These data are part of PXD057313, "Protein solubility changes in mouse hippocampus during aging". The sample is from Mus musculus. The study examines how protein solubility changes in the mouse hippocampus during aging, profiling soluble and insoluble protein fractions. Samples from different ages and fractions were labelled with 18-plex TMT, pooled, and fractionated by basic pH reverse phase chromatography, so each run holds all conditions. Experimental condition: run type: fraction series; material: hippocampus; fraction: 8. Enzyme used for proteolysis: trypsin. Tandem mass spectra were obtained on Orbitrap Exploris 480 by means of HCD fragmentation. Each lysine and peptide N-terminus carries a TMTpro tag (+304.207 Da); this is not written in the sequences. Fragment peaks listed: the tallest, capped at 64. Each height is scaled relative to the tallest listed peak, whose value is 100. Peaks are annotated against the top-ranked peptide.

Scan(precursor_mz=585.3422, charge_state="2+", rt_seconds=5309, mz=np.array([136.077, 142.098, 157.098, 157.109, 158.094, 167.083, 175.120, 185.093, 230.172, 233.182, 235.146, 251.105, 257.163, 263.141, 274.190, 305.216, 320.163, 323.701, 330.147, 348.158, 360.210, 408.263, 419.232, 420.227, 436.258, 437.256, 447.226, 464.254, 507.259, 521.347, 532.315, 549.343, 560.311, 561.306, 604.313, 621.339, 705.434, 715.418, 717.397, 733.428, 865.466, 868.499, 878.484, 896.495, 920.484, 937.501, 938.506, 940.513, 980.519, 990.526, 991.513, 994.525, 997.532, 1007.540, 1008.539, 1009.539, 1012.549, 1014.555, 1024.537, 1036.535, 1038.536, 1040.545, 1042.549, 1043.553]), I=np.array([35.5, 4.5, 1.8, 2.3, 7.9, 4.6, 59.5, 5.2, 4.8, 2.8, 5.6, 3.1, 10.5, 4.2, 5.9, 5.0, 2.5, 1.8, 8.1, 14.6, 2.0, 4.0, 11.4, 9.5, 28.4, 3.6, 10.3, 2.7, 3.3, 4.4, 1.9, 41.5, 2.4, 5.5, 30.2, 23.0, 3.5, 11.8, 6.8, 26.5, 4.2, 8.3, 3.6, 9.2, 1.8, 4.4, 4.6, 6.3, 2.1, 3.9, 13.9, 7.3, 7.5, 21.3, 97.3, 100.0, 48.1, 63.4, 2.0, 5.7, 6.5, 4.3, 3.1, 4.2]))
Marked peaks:
175.120,y1 +R
274.190,y2 +V
437.256,y3 +Y
621.339,y5 +PS
436.258,b1 +M
549.343,b2 +L
733.428,b4 +PS
896.495,b5 +Y
157.109,y1-H2O
158.094,y1-NH3
257.163,y2-NH3
420.227,y3-NH3
507.259,y4-NH3
604.313,y5-NH3
717.397,y6-NH3
715.418,b4-H2O
878.484,b5-H2O
408.263,a1
521.347,a2
705.434,a4
868.499,a5
330.147,internal PSY-H2O
348.158,internal PSY
447.226,internal PSYV
136.077,immonium Y
305.216,intact tag
Putative peptide: MLPSYVR
How sure: near certain
Modifications: only the fixed ones
Monoisotopic mass: 1168.6599 Da
Precursor mass error: +8.5 ppm
Share of listed intensity explained: 44%
Backbone bonds with an ion: 5 of 6
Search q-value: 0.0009
From protein: Hexokinase-1 (Hk1, P17710)
Species: Mus musculus
Neutral mass: 1168.670 Da